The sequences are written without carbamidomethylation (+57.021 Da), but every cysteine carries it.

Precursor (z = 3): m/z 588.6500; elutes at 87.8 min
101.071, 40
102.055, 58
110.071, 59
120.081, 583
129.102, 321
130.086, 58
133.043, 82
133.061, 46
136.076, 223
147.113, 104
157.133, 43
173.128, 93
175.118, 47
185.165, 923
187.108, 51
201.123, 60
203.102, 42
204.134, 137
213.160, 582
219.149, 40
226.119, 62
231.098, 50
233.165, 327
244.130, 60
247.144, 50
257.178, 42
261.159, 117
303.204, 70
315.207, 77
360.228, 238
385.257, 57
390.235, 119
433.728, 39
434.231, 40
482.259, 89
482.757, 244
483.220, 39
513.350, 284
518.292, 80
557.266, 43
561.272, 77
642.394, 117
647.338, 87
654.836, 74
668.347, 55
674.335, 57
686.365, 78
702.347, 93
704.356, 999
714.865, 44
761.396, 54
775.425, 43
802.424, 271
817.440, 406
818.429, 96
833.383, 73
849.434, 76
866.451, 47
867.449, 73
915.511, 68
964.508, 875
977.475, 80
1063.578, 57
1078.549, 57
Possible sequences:
1. VDKITEYLCEPLRK	very high, 99%
Molecular formula: C78H130N20O24S
Share of listed intensity explained: 21%
Backbone bonds with an ion: 8 of 13
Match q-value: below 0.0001
Observed mass: 1762.928 Da
Ion assignments:
101.071, 40 = ?
102.055, 58 = immonium E
110.071, 59 = ?
120.081, 583 = ?
129.102, 321 = y1-H2O
130.086, 58 = y1-NH3
133.043, 82 = immonium C(cam)
133.061, 46 = ?
136.076, 223 = immonium Y
147.113, 104 = y1
157.133, 43 = ?
173.128, 93 = ?
175.118, 47 = ?
185.165, 923 = ?
187.108, 51 = a2
201.123, 60 = ?
203.102, 42 = ?
204.134, 137 = ?
213.160, 582 = ?
219.149, 40 = ?
226.119, 62 = ?
231.098, 50 = ?
233.165, 327 = ?
244.130, 60 = ?
247.144, 50 = ?
257.178, 42 = y4++
261.159, 117 = ?
303.204, 70 = ?
315.207, 77 = a3
360.228, 238 = ?
385.257, 57 = ?
390.235, 119 = ?
433.728, 39 = ?
434.231, 40 = ?
482.259, 89 = ?
482.757, 244 = ?
483.220, 39 = ?
513.350, 284 = y4
518.292, 80 = ?
557.266, 43 = ?
561.272, 77 = ?
642.394, 117 = y5
647.338, 87 = ?
654.836, 74 = y10++
668.347, 55 = ?
674.335, 57 = ?
686.365, 78 = b6
702.347, 93 = ?
704.356, 999 = ?
714.865, 44 = ?
761.396, 54 = ?
775.425, 43 = y12++
802.424, 271 = y6
817.440, 406 = ?
818.429, 96 = ?
833.383, 73 = ?
849.434, 76 = b7
866.451, 47 = ?
867.449, 73 = ?
915.511, 68 = y7
964.508, 875 = ?
977.475, 80 = ?
1063.578, 57 = ?
1078.549, 57 = ?
Apparently also in the isolation window: LVFLGEQSVGK [z=2] - y2 204.134 | b2 213.160 | y3 303.204 | b3 360.228 | y4 390.235 | y5 518.292 | y6 647.338 | y7 704.356 | y8 817.440 | y9 964.508 | y10 1063.578

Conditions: Taxon: Mus musculus. Conditions of this sample: genotype: wild type; material: lung; extract: integral membrane fraction (carbonate-extracted); time: adult. The digestion used trypsin.